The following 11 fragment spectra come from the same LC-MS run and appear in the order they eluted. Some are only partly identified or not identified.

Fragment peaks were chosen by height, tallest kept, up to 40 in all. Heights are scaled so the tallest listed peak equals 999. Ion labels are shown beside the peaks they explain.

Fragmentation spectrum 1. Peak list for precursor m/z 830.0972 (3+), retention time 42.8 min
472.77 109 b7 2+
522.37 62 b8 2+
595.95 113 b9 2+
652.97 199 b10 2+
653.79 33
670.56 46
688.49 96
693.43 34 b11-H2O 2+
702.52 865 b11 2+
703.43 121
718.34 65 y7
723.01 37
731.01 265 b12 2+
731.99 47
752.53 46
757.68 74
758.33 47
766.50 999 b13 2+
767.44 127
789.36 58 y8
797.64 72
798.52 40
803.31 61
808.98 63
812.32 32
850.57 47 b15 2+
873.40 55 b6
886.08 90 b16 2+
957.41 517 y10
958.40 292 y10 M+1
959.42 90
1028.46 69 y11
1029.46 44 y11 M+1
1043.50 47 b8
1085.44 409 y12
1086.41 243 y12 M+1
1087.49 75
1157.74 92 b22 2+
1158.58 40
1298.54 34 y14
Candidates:
1) (tmtpro)-SGSHTVAVM(ox)NVGAPAAGMNAAVR - 0.99
Formula: C97[13C]7H175N31[15N]2O33S2; Calculated monoisotopic mass: 2487.2647 Da; Bond coverage: 11 of 22; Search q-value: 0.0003; Residues the ladder does not order: S1-V6, P14-A15, G17-V22

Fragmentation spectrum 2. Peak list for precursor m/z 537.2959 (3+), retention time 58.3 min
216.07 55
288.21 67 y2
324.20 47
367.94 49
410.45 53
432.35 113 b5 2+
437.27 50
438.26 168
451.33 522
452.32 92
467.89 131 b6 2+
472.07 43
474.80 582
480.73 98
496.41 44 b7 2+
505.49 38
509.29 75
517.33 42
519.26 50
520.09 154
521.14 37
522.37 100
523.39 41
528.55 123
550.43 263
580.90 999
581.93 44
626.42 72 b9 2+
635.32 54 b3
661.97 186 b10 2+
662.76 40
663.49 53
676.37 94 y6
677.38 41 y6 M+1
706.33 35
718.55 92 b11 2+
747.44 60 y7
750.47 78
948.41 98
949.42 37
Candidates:
1) (tmtpro)-AVC(cam)VEAGM(ox)IALR - 0.90
Formula: C62[13C]7H121N17[15N]2O20S2; Calculated monoisotopic mass: 1608.8652 Da; Bond coverage: 7 of 11; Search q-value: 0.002; Residues the ladder does not order: A1-C3, V4-E5, M8-I9

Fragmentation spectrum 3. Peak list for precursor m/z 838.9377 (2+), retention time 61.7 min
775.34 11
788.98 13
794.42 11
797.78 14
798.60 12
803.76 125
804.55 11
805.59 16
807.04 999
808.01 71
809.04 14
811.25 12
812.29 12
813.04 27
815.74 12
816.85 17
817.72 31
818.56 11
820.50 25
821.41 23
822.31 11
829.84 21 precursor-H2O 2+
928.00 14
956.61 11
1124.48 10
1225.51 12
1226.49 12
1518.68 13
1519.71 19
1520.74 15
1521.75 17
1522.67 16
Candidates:
1) (tmtpro)-M(ox)TSGMYLGEIVR - 0.60

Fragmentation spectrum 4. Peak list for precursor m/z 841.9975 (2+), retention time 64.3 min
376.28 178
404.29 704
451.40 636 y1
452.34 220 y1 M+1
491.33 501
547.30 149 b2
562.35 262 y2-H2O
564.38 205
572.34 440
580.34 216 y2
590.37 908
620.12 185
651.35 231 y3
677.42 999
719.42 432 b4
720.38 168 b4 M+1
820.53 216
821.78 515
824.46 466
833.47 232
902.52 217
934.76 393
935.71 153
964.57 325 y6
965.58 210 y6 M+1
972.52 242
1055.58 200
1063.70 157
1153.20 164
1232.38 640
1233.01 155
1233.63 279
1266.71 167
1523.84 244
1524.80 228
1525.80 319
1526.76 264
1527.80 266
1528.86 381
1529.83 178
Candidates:
1) (tmtpro)-LEGDLSLAEK(tmtpro) - 0.98
Formula: C62[13C]14H129N13[15N]4O24; Calculated monoisotopic mass: 1681.9747 Da; Bond coverage: 5 of 9; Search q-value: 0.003; Residues the ladder does not order: L1-E2, G3-D4, L5-L7

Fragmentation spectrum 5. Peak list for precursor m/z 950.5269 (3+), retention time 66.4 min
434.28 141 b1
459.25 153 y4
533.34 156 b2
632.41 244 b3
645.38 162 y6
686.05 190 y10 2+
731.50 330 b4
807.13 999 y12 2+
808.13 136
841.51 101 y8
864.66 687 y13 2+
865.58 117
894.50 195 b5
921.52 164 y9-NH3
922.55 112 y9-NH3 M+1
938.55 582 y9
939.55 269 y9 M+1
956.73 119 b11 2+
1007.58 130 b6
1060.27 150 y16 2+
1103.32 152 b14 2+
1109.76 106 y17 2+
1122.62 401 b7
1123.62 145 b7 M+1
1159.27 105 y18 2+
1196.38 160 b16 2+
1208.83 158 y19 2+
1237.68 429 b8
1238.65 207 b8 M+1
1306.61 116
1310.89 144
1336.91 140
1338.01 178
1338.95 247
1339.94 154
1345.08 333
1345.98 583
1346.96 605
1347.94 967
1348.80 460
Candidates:
1) (tmtpro)-EVVVYLDDNQK(tmtpro)PPVGEGLNR - 0.99
Formula: C114[13C]14H207N29[15N]4O39; Calculated monoisotopic mass: 2848.5580 Da; Bond coverage: 13 of 19; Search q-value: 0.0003; Residues the ladder does not order: N9-Q10, P13-V14, G15-E16, G17-R20

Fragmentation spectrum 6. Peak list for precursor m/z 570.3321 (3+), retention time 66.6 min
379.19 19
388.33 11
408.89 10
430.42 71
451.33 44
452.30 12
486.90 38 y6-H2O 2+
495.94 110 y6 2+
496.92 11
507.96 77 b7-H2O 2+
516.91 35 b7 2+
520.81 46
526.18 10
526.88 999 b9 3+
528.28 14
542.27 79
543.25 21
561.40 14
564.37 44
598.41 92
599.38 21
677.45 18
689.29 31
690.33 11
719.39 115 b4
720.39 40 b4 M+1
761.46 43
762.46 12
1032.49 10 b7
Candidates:
1) (tmtpro)-GEPMPSELK(tmtpro)L - 0.90
Formula: C64[13C]14H131N13[15N]4O22S; Calculated monoisotopic mass: 1707.9726 Da; Bond coverage: 3 of 9; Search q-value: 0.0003; Residues the ladder does not order: G1-M4, P5-E7, L8-K9

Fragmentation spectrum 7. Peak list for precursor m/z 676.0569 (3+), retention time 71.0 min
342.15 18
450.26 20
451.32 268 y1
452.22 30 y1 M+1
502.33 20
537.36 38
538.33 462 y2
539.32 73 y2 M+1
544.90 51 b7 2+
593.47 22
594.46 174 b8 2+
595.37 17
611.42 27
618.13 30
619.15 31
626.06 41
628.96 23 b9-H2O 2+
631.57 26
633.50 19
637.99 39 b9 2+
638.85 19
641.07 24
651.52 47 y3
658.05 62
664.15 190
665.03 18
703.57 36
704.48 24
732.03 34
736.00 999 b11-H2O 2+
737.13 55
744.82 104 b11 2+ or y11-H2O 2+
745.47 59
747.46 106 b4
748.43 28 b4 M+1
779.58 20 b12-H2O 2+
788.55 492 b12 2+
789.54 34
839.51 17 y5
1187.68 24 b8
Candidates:
1) (tmtpro)-DTLLPDEVSTLSK(tmtpro) - 0.90
Formula: C77[13C]14H154N16[15N]4O30; Calculated monoisotopic mass: 2025.1491 Da; Bond coverage: 7 of 12; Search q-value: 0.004; Residues the ladder does not order: D1-L4, P5-E7

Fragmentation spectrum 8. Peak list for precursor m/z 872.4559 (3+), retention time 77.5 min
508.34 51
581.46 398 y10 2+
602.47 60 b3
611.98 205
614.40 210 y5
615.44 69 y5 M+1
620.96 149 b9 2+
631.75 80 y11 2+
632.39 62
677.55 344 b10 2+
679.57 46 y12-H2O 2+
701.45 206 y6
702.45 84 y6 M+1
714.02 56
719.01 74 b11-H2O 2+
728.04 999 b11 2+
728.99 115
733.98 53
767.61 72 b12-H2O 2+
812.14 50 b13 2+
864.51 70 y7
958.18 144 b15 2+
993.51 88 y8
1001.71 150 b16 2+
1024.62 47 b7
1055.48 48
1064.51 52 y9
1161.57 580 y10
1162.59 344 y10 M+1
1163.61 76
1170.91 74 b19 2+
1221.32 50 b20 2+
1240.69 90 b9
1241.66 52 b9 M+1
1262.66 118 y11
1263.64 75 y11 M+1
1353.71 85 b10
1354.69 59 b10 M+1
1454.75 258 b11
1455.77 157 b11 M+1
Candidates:
1) (tmtpro)-AILGSYDSELTPAEYSPQLTR - 0.99
Formula: C110[13C]7H184N26[15N]2O39; Calculated monoisotopic mass: 2614.3451 Da; Bond coverage: 12 of 20; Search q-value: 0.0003; Residues the ladder does not order: A1-L3, G4-D7, S8-E9, P17-L19

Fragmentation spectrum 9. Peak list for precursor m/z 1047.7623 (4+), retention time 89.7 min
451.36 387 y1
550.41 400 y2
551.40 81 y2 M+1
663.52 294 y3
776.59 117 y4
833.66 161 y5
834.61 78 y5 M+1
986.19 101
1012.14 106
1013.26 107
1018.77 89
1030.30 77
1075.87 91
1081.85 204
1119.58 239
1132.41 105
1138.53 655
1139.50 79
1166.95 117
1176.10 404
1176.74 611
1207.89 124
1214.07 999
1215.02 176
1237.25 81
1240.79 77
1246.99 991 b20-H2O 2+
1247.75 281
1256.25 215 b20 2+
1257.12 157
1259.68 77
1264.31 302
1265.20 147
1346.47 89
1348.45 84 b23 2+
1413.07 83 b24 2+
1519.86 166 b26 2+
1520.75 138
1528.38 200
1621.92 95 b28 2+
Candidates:
1) (tmtpro)-GTGC(cam)EPEEAVMIGDDC(cam)RDDVGGAQDVGM(ox)LGILVK(tmtpro) - 0.65
2) (tmtpro)-GTGC(cam)EPEEAVM(ox)IGDDC(cam)RDDVGGAQDVGMLGILVK(tmtpro) - 0.20
Same sequence; the site is what is uncertain.

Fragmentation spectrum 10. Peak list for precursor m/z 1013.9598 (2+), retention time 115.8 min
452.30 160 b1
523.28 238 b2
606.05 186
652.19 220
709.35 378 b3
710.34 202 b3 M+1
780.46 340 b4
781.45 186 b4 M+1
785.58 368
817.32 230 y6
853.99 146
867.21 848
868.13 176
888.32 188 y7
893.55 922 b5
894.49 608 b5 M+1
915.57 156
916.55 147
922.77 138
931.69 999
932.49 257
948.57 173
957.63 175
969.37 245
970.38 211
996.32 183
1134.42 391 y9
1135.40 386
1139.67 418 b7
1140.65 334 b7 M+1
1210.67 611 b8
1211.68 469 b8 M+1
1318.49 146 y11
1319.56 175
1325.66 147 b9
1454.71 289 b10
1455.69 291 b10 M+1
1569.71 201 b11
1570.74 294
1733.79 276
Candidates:
1) (tmtpro)-FAWAIDMADEDYEF - 0.99
Formula: C88[13C]7H128N16[15N]2O29S; Calculated monoisotopic mass: 2025.8991 Da; Bond coverage: 10 of 13; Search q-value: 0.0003; Residues the ladder does not order: D6-M7, Y12-F14

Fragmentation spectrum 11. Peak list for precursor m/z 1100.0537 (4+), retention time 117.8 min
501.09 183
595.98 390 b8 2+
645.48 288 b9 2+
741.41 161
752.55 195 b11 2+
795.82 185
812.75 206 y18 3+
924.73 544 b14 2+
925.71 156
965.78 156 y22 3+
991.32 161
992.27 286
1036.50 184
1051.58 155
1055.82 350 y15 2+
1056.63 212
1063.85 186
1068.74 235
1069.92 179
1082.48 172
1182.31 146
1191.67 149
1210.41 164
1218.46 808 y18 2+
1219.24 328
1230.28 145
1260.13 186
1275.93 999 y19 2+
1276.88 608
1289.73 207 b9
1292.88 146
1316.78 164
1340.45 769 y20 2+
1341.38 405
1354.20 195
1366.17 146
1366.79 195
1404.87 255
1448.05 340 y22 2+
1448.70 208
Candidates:
1) (tmtpro)-TPEVTC(cam)VVVDVSQEDPEVQFNWYVDGVEVHNAK(tmtpro) - 0.90
Formula: C183[13C]14H300N44[15N]4O63S; Calculated monoisotopic mass: 4396.1819 Da; Bond coverage: 7 of 32; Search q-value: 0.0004; Residues the ladder does not order: T1-V8, D10-V11, S12-Q13, P16-V18, Q19-K33

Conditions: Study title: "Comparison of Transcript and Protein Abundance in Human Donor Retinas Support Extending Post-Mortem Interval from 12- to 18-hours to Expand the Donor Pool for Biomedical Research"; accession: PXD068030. The biological source of the sample is Homo sapiens. Recorded for this sample: material: retina (macular punch inferior to fovea); mixed in multiplex: post-mortem interval 12 h and 18 h, 7 donors; fraction: high pH fraction 23% acetonitrile. The digest was prepared with trypsin. MS/MS on Orbitrap Eclipse, fragmentation by CID. Low-resolution MS/MS; allow 0.5 m/z on fragment masses.